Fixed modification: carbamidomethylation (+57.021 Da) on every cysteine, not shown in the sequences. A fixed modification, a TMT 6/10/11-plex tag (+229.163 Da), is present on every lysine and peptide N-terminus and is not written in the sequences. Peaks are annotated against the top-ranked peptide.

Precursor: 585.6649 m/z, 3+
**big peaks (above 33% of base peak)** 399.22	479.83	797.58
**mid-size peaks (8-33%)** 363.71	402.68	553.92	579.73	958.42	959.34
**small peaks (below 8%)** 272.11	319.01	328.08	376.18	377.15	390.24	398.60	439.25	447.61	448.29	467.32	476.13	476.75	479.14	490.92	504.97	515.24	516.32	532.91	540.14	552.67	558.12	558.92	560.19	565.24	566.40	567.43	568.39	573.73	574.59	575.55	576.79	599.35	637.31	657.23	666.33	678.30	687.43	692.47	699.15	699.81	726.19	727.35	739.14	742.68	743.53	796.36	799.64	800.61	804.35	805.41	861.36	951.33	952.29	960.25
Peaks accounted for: 363.71 is b6++, 399.22 is b7++, 402.68 is y8++, 447.61 is b8++, 476.13 is b9++, 479.83 is y10++, 515.24 is y11++, 540.14 is b4-H2O, 558.12 is b4, 579.73 is p-H2O+++, 599.35 is y13++, 726.19 is b6, 797.58 is b7, 804.35 is y8, 805.41 is y8 iso1, 861.36 is y9, 951.33 is b9, 952.29 is b9 iso1, 958.42 is y10, 959.34 is y10 iso1
Best hit: GSPSPAAPGPPAGPLPR
Probability correct: 0.90
PTMs: only the fixed ones; Theoretical neutral mass: 1753.9678 Da; Explained intensity: 74%; Bonds covered: 5 of 16; Observed mass: 1753.973 Da; Stretches of unproven order: G1-S4, P5-A6, P10-R17

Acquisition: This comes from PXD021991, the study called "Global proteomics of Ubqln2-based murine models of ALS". Organisms in this study: Homo sapiens and Mus musculus. The sample: material: hippocampus; tmt channels: Ubqln2 knockout and wild type littermates mixed; method: TMT10-plex SPS-MS3, Orbitrap Fusion; fraction: 12. Protease used: trypsin. The data were collected using CID fragmentation. Fragment m/z values are accurate only to about 0.5.